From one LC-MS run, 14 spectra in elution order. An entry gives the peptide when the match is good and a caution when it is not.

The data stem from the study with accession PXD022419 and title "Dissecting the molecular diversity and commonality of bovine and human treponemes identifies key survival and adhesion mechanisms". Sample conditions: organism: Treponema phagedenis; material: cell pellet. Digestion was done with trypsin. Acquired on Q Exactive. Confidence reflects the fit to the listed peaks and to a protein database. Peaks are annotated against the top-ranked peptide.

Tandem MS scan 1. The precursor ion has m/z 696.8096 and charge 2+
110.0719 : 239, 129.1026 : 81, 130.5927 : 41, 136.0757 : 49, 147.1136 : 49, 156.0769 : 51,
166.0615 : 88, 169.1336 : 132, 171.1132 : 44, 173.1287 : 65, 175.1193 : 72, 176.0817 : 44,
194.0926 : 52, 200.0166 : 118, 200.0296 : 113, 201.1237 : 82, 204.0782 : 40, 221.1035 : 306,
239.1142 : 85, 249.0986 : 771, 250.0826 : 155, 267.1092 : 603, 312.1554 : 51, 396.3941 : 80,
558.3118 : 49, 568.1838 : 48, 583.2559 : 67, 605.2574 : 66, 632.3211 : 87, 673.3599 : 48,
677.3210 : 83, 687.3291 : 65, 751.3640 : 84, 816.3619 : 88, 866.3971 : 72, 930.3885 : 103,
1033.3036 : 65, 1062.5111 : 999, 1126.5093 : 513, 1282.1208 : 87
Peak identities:
mz,ion
147.1136,y1
930.3885,y8
1126.5093,y10
267.1092,b2
129.1026,y1-H2O
751.3640,y7-CH4SO
1062.5111,y10-CH4SO
249.0986,b2-H2O
239.1142,a2
312.1554,PVD internal
110.0719,immonium H
Ranked matches: {"EHPVDSSEM[+15.9949]AFK": "90%"}
Modifications: oxidation on M9

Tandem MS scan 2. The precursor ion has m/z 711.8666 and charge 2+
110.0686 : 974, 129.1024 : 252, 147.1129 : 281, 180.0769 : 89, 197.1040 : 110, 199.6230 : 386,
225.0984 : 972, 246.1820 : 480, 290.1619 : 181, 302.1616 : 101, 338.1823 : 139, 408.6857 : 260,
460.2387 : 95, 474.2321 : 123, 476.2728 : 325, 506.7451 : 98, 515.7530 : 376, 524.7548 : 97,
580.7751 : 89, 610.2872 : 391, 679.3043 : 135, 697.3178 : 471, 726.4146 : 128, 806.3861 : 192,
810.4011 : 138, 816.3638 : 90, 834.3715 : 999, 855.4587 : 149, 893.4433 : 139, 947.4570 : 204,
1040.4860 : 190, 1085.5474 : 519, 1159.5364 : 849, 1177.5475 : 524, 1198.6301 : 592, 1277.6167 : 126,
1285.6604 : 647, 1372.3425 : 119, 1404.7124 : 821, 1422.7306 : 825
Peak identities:
mz,ion
147.1129,y1
246.1820,y2
476.2728,y4
726.4146,y6
855.4587,y7
1085.5474,y9
1198.6301,y10
1285.6604,y11
225.0984,b2
338.1823,b3
697.3178,b6
834.3715,b7
947.4570,b8
474.2321,b8 2+
524.7548,b9 2+
1177.5475,b10
129.1024,y1-H2O
679.3043,b6-H2O
816.3638,b7-H2O
408.6857,b7-H2O 2+
515.7530,b9-H2O 2+
1159.5364,b10-H2O
197.1040,a2
1422.7306,p
Ranked matches: {"HSLTEEHITEVK": "99%"}
Modifications: none | From protein: Pyrroline-5-carboxylate reductase (proC, A0AAF1DBA4) | Protein positions: 142-153

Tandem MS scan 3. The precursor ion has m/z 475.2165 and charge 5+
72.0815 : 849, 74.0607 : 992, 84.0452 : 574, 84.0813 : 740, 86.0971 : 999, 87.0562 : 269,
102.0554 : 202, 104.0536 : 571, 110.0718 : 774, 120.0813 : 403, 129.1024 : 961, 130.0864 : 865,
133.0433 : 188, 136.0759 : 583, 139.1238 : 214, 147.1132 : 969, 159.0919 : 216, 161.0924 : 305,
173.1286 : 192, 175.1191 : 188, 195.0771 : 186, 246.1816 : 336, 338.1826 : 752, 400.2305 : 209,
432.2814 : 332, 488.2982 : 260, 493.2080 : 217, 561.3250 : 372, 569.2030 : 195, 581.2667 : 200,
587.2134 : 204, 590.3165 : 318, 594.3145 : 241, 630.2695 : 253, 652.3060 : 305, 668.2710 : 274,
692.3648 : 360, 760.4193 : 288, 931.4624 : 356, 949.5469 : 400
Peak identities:
mz,ion
147.1132,y1
74.0607,y1 2+
493.2080,y4
630.2695,y5
129.1024,y1-H2O
130.0864,y1-NH3
338.1826,SIH internal
84.0452,immonium E-H2O
84.0813,immonium K-NH3
86.0971,immonium L/I
87.0562,immonium N
102.0554,immonium E
110.0718,immonium H
120.0813,immonium F
133.0433,immonium C(cam)
136.0759,immonium Y
Ranked matches: {"TTNYESIHNHNAFAAAHGEC[+57.0215]K": "60%", "anything else": "40%"}

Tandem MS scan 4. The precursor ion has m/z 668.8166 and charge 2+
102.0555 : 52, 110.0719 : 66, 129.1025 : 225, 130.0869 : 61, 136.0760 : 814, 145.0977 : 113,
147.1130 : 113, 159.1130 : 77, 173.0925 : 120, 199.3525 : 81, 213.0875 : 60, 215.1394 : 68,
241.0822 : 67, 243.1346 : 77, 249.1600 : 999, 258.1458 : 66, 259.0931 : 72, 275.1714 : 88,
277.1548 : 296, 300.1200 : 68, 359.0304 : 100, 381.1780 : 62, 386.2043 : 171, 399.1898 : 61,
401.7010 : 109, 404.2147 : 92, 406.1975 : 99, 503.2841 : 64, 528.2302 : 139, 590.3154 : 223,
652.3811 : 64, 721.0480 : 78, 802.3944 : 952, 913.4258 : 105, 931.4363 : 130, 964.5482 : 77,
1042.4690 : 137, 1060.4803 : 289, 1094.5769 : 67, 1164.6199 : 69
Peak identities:
mz,ion
147.1130,y1
275.1714,y2
404.2147,y3
503.2841,y4
590.3154,y5
802.3944,y7
401.7010,y7 2+
931.4363,y8
1060.4803,y9
277.1548,b2
406.1975,b3
129.1025,y1-H2O
130.0869,y1-NH3
258.1458,y2-NH3
386.2043,y3-H2O
913.4258,y8-H2O
1042.4690,y9-H2O
249.1600,a2
213.0875,PD internal
215.1394,LE-CO internal
241.0822,EE-H2O internal
243.1346,LE internal
259.0931,EE internal
300.1200,PDS internal
399.1898,PDSV internal
528.2302,PDSVE internal
102.0555,immonium E
136.0760,immonium Y
Ranked matches: {"YLEEPDSVEQK": "99%"}
Modifications: none | From protein: Probable lipid II flippase MurJ (murJ, A0A0B7GYK3) | Protein positions: 74-84

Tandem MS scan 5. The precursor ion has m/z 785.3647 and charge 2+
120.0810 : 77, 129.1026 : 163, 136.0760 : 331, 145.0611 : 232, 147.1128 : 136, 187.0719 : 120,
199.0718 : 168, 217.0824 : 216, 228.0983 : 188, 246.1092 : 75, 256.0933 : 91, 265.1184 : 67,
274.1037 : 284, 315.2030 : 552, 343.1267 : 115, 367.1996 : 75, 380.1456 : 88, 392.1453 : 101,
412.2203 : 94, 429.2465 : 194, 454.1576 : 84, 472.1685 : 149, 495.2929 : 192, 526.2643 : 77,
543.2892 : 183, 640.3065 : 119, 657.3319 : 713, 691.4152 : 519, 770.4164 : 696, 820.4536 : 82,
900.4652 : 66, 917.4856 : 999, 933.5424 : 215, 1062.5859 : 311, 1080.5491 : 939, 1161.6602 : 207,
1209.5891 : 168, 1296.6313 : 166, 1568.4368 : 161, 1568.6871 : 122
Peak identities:
mz,ion
147.1128,y1
315.2030,y3
429.2465,y4
543.2892,y5
657.3319,y6
770.4164,y7
917.4856,y8
1080.5491,y9
1209.5891,y10
1296.6313,y11
145.0611,b2
274.1037,b3
129.1026,y1-H2O
412.2203,y4-NH3
526.2643,y5-NH3
640.3065,y6-NH3
900.4652,y8-NH3
256.0933,b3-H2O
343.1267,b4-H2O
472.1685,b5-H2O
246.1092,a3
187.0719,GE internal
199.0718,ES-H2O internal
217.0824,ES internal
380.1456,SEY internal
120.0810,immonium F
136.0760,immonium Y
Ranked matches: {"SGESEYFINNNPAK": "99%"}
Modifications: none | From protein: Chromosome partition protein Smc (smc, A0A0B7GWL8) | Protein positions: 107-120

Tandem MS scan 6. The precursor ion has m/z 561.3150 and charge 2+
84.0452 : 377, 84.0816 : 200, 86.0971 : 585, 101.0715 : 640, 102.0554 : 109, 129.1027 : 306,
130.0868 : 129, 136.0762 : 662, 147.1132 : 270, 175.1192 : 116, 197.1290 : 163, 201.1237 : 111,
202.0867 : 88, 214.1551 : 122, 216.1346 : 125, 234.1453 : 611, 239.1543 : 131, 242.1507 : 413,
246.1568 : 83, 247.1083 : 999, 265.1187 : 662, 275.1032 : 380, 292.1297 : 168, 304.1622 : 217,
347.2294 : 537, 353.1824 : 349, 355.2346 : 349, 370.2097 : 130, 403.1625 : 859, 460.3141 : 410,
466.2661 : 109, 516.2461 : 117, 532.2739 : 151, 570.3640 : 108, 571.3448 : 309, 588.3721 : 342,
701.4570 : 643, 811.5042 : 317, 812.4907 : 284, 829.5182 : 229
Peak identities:
mz,ion
147.1132,y1
234.1453,y2
347.2294,y3
460.3141,y4
588.3721,y5
701.4570,y6
829.5182,y7
129.1027,y1-H2O
130.0868,y1-NH3
216.1346,y2-H2O
570.3640,y5-H2O
571.3448,y5-NH3
811.5042,y7-H2O
812.4907,y7-NH3
275.1032,b2-H2O
403.1625,b3-H2O
516.2461,b4-H2O
102.0554,a1
265.1187,a2
201.1237,LS internal
214.1551,QL-CO internal
242.1507,QL internal
292.1297,YQ internal
355.2346,LQI internal
370.2097,QLQ internal
84.0452,immonium E-H2O
84.0816,immonium K-NH3
86.0971,immonium L/I
101.0715,immonium Q
136.0762,immonium Y
Ranked matches: {"EYQLQILSK": "99%"}
Modifications: none | From protein: DNA-directed RNA polymerase subunit alpha (rpoA, A0A0B7GX48) | Protein positions: 132-140

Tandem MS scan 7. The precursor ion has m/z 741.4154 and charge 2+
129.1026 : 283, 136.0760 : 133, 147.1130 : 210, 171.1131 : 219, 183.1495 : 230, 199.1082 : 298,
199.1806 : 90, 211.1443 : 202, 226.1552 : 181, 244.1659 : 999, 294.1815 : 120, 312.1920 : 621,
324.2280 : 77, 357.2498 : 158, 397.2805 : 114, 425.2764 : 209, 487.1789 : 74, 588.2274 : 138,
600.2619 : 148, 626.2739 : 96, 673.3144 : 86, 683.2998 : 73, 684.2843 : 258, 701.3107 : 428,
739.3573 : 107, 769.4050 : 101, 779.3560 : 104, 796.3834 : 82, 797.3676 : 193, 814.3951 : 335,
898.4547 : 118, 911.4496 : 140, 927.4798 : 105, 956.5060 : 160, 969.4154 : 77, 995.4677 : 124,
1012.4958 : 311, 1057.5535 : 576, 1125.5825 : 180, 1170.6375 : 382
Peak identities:
mz,ion
147.1130,y1
244.1659,y2
357.2498,y3
956.5060,y8
1057.5535,y9
1170.6375,y10
199.1082,b2
312.1920,b3
425.2764,b4
769.4050,b7
898.4547,b8
1012.4958,b9
1125.5825,b10
129.1026,y1-H2O
226.1552,y2-H2O
294.1815,b3-H2O
995.4677,b9-NH3
171.1131,a2
397.2805,a4
183.1495,PI-CO internal
211.1443,PI internal
324.2280,PII internal
487.1789,NEEN internal
Ranked matches: {"TPIITNEENIIPK": "98%"}
Modifications: none | From protein: Lipoprotein (FUT82_08365, A0AAE6M7M4) | Protein positions: 195-207

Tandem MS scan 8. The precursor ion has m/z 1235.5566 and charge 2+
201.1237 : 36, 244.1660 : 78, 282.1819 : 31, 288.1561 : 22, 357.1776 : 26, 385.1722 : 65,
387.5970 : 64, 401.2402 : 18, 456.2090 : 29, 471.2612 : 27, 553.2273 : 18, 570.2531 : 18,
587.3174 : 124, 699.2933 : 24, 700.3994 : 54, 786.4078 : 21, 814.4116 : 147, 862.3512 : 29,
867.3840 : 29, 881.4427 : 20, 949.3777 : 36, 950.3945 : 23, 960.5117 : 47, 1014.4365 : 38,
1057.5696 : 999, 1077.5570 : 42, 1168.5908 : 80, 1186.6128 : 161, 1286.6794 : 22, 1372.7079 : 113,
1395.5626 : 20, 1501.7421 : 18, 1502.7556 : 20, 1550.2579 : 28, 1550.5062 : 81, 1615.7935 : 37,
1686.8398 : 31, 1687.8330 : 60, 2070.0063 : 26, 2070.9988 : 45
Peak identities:
mz,ion
881.4427,y7
1077.5570,y9
862.3512,b7
949.3777,b8
Ranked matches: {"DNFYGQHSPDTMPVSYELNQK": "60%", "anything else": "40%"}

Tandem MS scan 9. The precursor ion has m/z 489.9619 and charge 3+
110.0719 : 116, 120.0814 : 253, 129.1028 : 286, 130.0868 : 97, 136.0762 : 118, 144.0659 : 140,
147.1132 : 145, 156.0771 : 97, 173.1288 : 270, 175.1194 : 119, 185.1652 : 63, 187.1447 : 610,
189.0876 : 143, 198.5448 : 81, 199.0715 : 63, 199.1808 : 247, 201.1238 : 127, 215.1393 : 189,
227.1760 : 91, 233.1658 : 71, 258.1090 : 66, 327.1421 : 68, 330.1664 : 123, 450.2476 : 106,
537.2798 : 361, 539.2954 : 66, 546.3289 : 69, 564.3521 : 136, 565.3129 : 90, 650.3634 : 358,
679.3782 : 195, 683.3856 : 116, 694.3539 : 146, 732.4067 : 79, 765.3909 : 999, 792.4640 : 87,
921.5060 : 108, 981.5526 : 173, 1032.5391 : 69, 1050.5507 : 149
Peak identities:
mz,ion
147.1132,y1
546.3289,y6
683.3856,y7
981.5526,y11
227.1760,b2
129.1028,y1-H2O
130.0868,y1-NH3
199.1808,a2
110.0719,immonium H
120.0814,immonium F
Ranked matches: {"LLLFGGAIHTAGAVK": "90%"}
Modifications: none | From protein: Peptide chain release factor 3 (prfC, A0A0B7GX67) | Protein positions: 34-48
Probably mixed in: TLDLSGFAR (2+), giving y1 175.1194, b2 215.1393, b3 330.1664, y4 450.2476, y5 537.2798, y6 650.3634, y7 765.3909

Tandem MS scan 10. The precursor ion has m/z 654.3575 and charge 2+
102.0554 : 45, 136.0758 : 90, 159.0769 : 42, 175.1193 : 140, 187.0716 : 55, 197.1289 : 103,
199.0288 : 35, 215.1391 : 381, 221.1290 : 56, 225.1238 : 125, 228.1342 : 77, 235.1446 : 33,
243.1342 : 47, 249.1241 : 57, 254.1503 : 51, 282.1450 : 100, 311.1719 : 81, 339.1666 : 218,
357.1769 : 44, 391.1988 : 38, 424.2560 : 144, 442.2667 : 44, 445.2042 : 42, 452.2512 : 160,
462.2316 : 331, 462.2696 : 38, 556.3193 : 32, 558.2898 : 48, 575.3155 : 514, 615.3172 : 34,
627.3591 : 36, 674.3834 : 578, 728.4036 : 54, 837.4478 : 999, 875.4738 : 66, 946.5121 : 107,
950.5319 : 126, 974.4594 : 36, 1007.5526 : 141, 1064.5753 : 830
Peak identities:
mz,ion
175.1193,y1
462.2316,y4
575.3155,y5
674.3834,y6
837.4478,y7
950.5319,y8
1007.5526,y9
1064.5753,y10
243.1342,b2
357.1769,b4
445.2042,y4-NH3
558.2898,y5-NH3
225.1238,b2-H2O
282.1450,b3-H2O
339.1666,b4-H2O
452.2512,b5-H2O
615.3172,b6-H2O
102.0554,a1
215.1391,a2
159.0769,GT internal
228.1342,LGG internal
391.1988,GGLY internal
136.0758,immonium Y
Ranked matches: {"ELGGLYVIGTER as its M+1 isotope": "90%"}
Modifications: none

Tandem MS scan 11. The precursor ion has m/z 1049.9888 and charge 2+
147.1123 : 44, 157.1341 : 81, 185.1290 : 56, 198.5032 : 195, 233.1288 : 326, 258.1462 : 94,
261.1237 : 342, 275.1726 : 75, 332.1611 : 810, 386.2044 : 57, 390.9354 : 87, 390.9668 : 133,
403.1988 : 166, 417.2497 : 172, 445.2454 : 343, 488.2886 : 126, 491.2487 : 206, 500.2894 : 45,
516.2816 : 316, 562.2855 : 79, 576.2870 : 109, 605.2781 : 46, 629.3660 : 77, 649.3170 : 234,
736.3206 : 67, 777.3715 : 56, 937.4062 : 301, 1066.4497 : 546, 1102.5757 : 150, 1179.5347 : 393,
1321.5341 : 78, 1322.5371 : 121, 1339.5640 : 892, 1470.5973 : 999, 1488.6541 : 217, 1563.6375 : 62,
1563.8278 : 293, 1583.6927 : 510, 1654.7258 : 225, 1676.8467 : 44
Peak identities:
mz,ion
147.1123,y1
275.1726,y2
491.2487,y4
562.2855,y5
649.3170,y6
777.3715,y7
937.4062,y8
1066.4497,y9
1179.5347,y10
1339.5640,y11
1470.5973,y12
1583.6927,y13
1654.7258,y14
185.1290,b2
445.2454,b4
516.2816,b5
629.3660,b6
258.1462,y2-NH3
386.2044,y3-H2O
1322.5371,y11-NH3
157.1341,a2
417.2497,a4
488.2886,a5
233.1288,PY-CO internal
261.1237,PY internal
332.1611,PYA internal
576.2870,PYALM internal
736.3206,PYALMC[+57.0215] internal
Ranked matches: {"ALPYALMC[+57.0215]IEC[+57.0215]QSASEQK": "99%"}
Modifications: carbamidomethylation on C8 and carbamidomethylation on C11 | From protein: C4-type zinc finger protein, DksA/TraR family (FUT82_03930, A0A0B7GXE2) | Protein positions: 99-116

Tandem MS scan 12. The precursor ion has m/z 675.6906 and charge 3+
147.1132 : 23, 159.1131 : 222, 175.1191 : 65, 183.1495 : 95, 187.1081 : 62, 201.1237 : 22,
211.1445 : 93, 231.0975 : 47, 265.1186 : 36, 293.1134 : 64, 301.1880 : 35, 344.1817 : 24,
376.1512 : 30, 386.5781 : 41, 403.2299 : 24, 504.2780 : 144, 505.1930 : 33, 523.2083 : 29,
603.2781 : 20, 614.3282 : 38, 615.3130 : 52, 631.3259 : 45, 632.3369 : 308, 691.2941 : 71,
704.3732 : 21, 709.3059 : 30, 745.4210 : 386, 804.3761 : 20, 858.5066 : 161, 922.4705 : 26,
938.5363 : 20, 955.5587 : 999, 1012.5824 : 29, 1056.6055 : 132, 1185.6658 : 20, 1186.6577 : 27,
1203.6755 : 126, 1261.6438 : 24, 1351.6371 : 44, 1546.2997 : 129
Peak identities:
mz,ion
175.1191,y1
403.2299,y3
504.2780,y4
632.3369,y5
745.4210,y6
858.5066,y7
955.5587,y8
1056.6055,y9
1203.6755,y10
187.1081,b2
709.3059,b6
614.3282,y5-H2O
615.3130,y5-NH3
938.5363,y8-NH3
1185.6658,y10-H2O
1186.6577,y10-NH3
691.2941,b6-H2O
804.3761,b7-H2O
159.1131,a2
183.1495,PL-CO internal
201.1237,TV internal
211.1445,PL internal
231.0975,ET internal
265.1186,YE-CO internal
293.1134,YE internal
344.1817,TEI internal
Ranked matches: {"SVYETEIFTPLIQTVER": "99%"}
Modifications: none | From protein: Alanine--tRNA ligase (alaS, A0A0B7GYM9) | Protein positions: 248-264

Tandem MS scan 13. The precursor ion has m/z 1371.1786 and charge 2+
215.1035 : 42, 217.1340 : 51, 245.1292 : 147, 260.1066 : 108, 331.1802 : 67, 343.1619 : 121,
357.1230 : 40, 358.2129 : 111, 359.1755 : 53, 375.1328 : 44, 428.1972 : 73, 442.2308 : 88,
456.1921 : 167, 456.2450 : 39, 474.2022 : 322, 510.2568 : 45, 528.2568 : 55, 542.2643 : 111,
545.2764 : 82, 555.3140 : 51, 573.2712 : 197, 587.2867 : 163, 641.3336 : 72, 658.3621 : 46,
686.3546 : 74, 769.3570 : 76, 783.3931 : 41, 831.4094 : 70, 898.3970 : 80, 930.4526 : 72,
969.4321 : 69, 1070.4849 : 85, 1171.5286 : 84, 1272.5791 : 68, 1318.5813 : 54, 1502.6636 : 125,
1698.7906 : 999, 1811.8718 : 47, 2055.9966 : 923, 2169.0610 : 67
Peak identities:
mz,ion
510.2568,y4
769.3570,y6
898.3970,y7
969.4321,y8
1070.4849,y9
1171.5286,y10
1272.5791,y11
1502.6636,y13
1698.7906,y15
1811.8718,y16
2055.9966,y18
260.1066,b3
359.1755,b4
474.2022,b5
573.2712,b6
686.3546,b7
456.1921,b5-H2O
331.1802,a4
545.2764,a6
658.3621,a7
215.1035,VD internal
217.1340,PF-CO internal
245.1292,PF internal
343.1619,GAVD internal
358.2129,IPF internal
Ranked matches: {"MGAVDVIPFIPVTETTTAEC[+57.0215]VEYAK": "99%"}
Modifications: carbamidomethylation on C20 | From protein: glutamate formimidoyltransferase (ftcD, A0A0B7GVZ6) | Protein positions: 84-108

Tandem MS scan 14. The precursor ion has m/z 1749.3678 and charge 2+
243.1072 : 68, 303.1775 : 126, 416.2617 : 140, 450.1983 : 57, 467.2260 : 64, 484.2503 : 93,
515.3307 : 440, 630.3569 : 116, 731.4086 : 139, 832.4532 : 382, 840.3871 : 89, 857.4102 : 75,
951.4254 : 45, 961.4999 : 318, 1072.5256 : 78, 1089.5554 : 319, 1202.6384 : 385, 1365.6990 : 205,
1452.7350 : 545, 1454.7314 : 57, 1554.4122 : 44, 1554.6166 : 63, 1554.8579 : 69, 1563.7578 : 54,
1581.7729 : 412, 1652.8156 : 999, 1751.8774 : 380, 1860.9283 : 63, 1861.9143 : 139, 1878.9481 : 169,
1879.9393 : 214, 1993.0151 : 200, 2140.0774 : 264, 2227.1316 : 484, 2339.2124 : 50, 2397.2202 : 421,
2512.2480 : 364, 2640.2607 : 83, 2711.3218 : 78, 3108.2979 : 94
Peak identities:
mz,ion
303.1775,y2
515.3307,y4
630.3569,y5
731.4086,y6
832.4532,y7
961.4999,y8
1089.5554,y9
1202.6384,y10
1365.6990,y11
1652.8156,y14
484.2503,b5
857.4102,b9
1072.5256,y9-NH3
467.2260,b5-NH3
840.3871,b9-NH3
243.1072,NQ internal
Ranked matches: {"GLNQASTNAQNGISFIQTTEGYLQETTDIVQR": "90%"}
Modifications: none